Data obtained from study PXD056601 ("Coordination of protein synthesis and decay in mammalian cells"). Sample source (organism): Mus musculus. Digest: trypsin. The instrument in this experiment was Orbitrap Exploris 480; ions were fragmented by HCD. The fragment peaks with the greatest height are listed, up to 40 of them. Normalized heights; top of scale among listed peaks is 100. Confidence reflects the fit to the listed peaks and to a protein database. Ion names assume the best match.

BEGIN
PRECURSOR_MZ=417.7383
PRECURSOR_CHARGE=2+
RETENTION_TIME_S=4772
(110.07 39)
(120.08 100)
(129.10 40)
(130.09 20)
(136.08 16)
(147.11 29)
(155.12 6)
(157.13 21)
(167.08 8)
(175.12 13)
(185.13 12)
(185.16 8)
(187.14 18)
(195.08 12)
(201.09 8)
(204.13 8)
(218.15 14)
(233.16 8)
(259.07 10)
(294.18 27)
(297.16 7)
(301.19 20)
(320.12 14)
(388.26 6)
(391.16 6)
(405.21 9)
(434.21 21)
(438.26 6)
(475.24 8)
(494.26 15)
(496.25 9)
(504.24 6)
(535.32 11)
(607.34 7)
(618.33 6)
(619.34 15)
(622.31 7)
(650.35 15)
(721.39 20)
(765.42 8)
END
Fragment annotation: 120.08 imm F, 129.10 y1-H2O, 147.11 y1, 157.13 a2, 130.09 y1-NH3, 721.39 y7, 650.35 y6, 320.12 internal-DFG, 218.15 y2, 185.13 b2, 535.32 y5, 388.26 y4, 504.24 b5, 391.16 internal-ADFG
Rank 1: LADFGLAK (95%)
Formula: C39H63N9O11
Monoisotopic mass: 833.4647 Da
Precursor mass error: -3.2 ppm
Bonds covered: 7 of 7
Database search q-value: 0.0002